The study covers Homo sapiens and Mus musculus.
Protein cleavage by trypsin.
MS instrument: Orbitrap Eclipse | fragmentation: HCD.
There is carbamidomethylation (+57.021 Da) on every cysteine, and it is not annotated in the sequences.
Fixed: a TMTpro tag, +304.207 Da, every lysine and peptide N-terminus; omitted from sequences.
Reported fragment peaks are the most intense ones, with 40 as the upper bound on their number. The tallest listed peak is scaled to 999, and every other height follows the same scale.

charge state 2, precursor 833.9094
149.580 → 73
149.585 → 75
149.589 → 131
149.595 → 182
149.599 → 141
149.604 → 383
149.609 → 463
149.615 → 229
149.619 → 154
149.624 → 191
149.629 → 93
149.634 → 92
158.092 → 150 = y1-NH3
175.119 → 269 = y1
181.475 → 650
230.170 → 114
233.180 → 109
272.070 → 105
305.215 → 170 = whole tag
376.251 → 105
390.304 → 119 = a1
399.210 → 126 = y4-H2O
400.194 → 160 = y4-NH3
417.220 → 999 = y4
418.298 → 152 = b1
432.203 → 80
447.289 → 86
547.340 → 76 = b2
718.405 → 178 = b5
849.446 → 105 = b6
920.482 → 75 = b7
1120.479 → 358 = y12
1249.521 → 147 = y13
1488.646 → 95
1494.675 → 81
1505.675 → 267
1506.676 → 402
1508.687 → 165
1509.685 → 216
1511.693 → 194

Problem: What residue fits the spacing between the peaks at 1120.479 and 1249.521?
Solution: Gap 129.042: glutamate (E), residue mass 129.043.

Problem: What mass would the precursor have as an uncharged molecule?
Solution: Subtract 1.00728 from the m/z and multiply the result by 2: 1665.804 Da.

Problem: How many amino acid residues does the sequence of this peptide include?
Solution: Peptide length = 14 residues.

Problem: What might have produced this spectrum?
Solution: {"LEGGGMASQDQGGR": "99%"}

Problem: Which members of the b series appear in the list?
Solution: b1, b2, b5, b6 and b7.